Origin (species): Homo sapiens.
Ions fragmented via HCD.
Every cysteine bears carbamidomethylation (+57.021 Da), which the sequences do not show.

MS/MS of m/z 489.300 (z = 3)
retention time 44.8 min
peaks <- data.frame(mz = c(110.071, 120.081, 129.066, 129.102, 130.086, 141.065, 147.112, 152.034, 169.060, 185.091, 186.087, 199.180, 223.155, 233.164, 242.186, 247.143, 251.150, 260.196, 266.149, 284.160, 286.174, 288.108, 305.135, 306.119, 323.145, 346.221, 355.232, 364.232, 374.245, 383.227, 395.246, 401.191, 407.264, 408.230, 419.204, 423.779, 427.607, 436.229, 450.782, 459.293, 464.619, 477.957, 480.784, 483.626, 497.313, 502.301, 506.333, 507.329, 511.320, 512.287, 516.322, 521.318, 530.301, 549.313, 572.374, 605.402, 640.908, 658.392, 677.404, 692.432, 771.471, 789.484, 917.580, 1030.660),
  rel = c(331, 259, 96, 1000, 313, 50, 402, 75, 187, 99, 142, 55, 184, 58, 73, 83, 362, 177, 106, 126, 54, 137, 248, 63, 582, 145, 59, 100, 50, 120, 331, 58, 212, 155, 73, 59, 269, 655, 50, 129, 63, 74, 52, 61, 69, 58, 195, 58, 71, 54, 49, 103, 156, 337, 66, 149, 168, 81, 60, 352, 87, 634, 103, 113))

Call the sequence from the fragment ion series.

Taking the precursor at m/z 489.300 with its charge of 3+, we get a neutral mass of 1464.878 Da.

y series, read from the C-terminus, beginning at water plus a proton (19.018):
y1 147.112: +128.094 = K
y2 260.196: +113.084 = L/I
y3 407.264: +147.068 = F
y4 506.333: +99.069 = V
y5 605.402: +99.069 = V
y6 692.432: +87.030 = S
y7 789.484: +97.052 = P
y8 917.580: +128.096 = K
y9 1030.660: +113.080 = L/I
Last y ion to whole peptide (MH+): 435.23 = residues left unassigned

Stepping through the b ions from the N-terminus, beginning from a proton (1.007):
b2 186.087: +185.080 = a mass that would fit A + N, or G + Q
b3 323.145: +137.058 = H
b4 436.229: +113.084 = L/I
b5 549.313: +113.084 = L/I
b6 677.404: +128.091 = K

What the steps support is <185.080>HLLKPSVVFLK; they leave the rest open. I and L are not distinguished.

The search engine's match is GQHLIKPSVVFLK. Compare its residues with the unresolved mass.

- GQ: calculated 185.080, observed 185.080
Calculated mass 1464.882 Da; observed 1464.878 Da.

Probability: 99%
Fragment matches: 147.112 is y1; 260.196 is y2; 407.264 is y3; 506.333 is y4; 605.402 is y5; 692.432 is y6; 789.484 is y7; 395.246 is y7++; 917.580 is y8; 459.293 is y8++; 1030.660 is y9; 572.374 is y10++; 640.908 is y11++; 427.607 is y11+++; 186.087 is b2; 323.145 is b3; 436.229 is b4; 549.313 is b5; 677.404 is b6; 480.784 is b9++; 129.102 is y1-H2O; 130.086 is y1-NH3; 242.186 is y2-H2O; 771.471 is y7-H2O; 450.782 is y8-NH3++; 169.060 is b2-NH3; 305.135 is b3-H2O; 306.119 is b3-NH3; 419.204 is b4-NH3; 521.318 is b10-H2O++; 483.626 is parent-NH3+++; 185.091 is int. PS; 223.155 is int. HL-CO; 247.143 is int. VF; 251.150 is int. HL; 266.149 is int. PSV-H2O; 284.160 is int. PSV; 286.174 is int. SVV; 364.232 is int. HLI; 383.227 is int. PSVV; 110.071 is imm. H; 120.081 is imm. F